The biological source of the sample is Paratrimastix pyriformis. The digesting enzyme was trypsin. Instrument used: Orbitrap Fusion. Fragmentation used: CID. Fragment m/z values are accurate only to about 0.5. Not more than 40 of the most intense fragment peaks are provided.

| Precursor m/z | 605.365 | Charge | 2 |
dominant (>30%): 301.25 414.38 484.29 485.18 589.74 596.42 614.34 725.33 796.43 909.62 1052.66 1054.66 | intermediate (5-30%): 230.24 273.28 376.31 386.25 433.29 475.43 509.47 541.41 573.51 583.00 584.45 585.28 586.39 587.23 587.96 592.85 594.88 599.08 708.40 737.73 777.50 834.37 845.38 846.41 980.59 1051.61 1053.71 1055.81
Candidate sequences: {"[TMT6plex]-ALAEYGK[TMT6plex]": "99%"}
Modified residues: a TMT 6/10/11-plex tag on the N-terminus and a TMT 6/10/11-plex tag on K7; Theoretical neutral mass: 1208.7171 Da; Source protein: Uncharacterized protein (PAPYR_6155, A0ABQ8UJ01); Location: 1537-1543; Measured neutral mass: 1208.715 Da
What each peak is:
485.18 → b3
796.43 → y5
414.38 → b2
725.33 → y4
909.62 → y6
301.25 → b1
614.34 → b4
433.29 → y2
376.31 → y1
777.50 → b5
386.25 → a2
273.28 → a1
586.39 → a4
834.37 → b6
708.40 → y4-NH3